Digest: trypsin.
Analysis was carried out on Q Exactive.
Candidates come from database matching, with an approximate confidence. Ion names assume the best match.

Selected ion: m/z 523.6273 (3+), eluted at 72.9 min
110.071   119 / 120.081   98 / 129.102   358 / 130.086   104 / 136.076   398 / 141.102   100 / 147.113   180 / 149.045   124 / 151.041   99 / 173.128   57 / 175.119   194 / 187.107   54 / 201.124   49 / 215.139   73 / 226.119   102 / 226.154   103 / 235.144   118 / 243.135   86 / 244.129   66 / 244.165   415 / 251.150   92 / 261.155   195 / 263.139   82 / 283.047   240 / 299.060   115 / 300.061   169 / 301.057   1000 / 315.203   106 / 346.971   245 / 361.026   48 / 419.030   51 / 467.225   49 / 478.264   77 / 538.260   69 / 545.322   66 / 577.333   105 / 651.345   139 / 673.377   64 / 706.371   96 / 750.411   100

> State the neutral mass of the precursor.
1567.860 Da [(m/z − 1.00728) × 3].

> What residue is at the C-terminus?
K (lysine).

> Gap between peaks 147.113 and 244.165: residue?
gap=97.052; residue=proline (P); residue mass=97.053

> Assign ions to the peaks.
y1 147.113; y2 244.165; y3 315.203; y4 478.264; y5 577.333; y6 706.371; b2 251.150; b4 467.225; b6 651.345; b7 750.411; y1-H2O 129.102; y1-NH3 130.086; y2-H2O 226.154; imm H 110.071; imm Y 136.076

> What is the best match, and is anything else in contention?
IHSELAVLEVYAPK (confident)

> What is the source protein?
GatB/YqeY domain-containing protein (BG04_1551, A0A0B6AIX5), residues 79 to 92.